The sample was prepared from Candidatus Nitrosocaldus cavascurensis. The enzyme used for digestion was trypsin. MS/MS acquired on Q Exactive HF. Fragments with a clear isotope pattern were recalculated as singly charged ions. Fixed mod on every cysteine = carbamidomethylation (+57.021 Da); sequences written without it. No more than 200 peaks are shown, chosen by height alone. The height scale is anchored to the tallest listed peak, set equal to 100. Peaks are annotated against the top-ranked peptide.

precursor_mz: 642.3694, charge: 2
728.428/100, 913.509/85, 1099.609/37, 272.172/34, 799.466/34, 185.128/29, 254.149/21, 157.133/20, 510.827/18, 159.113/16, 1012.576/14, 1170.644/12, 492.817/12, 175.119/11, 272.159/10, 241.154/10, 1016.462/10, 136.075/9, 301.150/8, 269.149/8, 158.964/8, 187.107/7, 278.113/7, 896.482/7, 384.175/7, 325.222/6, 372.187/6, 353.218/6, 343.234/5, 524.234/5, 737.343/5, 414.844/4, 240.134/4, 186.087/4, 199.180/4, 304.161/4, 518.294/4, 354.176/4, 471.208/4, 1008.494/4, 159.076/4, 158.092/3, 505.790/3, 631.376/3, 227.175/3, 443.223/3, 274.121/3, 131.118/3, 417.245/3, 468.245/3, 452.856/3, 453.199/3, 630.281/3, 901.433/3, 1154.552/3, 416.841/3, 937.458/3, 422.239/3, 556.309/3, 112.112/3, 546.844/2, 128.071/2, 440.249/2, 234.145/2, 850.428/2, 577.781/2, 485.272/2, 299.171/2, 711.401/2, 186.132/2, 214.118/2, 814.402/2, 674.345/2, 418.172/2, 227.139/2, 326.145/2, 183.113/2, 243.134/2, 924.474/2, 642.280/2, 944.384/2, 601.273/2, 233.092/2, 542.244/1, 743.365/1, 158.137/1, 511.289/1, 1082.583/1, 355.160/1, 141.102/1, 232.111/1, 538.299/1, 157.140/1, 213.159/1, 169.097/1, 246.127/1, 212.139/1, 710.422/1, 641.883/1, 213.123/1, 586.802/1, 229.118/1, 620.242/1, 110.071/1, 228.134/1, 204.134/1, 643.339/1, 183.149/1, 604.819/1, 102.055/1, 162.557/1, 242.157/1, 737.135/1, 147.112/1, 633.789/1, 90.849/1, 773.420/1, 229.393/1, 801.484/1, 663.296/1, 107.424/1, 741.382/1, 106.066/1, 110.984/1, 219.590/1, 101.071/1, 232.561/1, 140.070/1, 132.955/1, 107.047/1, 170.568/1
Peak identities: 175.119 -> y1 +R, 304.161 -> y2 +E, 417.245 -> y3 +I, 518.294 -> y4 +T, 631.376 -> y5 +L, 728.428 -> y6 +P, 799.466 -> y7 +A, 913.509 -> y8 +N, 1012.576 -> y9 +V, 1099.609 -> y10 +S, 1170.644 -> y11 +A, 185.128 -> b2 +IA, 272.159 -> b3 +S, 485.272 -> b5 +VN, 556.309 -> b6 +A, 158.092 -> y1-NH3, 710.422 -> y6-H2O, 711.401 -> y6-NH3, 896.482 -> y8-NH3, 1082.583 -> y10-NH3, 254.149 -> b3-H2O, 353.218 -> b4-H2O, 468.245 -> b5-NH3, 538.299 -> b6-H2O, 157.133 -> a2, 141.102 -> internal-AP-CO, 159.076 -> internal-AS, 159.113 -> internal-SV-CO, 169.097 -> internal-AP, 186.087 -> internal-NA, 187.107 -> internal-SV, 214.118 -> internal-VN, 243.134 -> internal-IE, 301.150 -> internal-SVN, 372.187 -> internal-ASVN, 102.055 -> Imm-E, 158.137 -> a2 isotope, 186.132 -> b2 isotope
Peptide: IASVNAPLTIER, 0.99
PTMs: none | Calculated mass: 1282.7245 Da | Mass error: -0.2 ppm | Explained intensity: 63% | Bond coverage: 11 of 11 | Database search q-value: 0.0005